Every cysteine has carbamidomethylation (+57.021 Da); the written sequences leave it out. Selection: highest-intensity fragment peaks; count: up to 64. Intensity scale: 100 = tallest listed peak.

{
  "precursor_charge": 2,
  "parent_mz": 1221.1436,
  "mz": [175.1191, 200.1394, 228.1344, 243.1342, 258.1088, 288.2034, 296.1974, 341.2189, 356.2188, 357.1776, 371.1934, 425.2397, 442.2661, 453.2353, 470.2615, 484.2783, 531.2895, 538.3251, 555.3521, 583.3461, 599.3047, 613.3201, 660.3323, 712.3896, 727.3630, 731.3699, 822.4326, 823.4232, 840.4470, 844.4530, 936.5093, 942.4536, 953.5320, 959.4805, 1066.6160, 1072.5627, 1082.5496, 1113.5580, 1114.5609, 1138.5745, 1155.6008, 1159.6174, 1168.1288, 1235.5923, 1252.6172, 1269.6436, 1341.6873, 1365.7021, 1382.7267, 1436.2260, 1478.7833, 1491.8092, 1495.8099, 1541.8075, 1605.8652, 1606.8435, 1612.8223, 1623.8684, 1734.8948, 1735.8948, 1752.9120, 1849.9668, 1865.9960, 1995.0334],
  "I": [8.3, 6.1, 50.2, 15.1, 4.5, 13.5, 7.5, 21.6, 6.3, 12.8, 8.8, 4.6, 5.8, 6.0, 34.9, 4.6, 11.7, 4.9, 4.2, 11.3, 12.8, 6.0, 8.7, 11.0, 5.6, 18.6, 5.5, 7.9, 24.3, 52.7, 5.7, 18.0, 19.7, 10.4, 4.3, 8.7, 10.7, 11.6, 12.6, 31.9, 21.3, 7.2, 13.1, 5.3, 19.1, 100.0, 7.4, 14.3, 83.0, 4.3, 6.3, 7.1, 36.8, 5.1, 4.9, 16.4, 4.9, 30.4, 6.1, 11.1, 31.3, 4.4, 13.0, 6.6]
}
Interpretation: no reliable match
Neutral mass: 2440.273 Da

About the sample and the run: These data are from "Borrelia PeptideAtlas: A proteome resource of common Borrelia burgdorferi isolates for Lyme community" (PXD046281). Sampled organism(s): Borreliella burgdorferi. Sample conditions: run type: fraction series; strain: B31-5A4; extract: total proteome, high pH reversed-phase fractionation; fraction: fraction 4.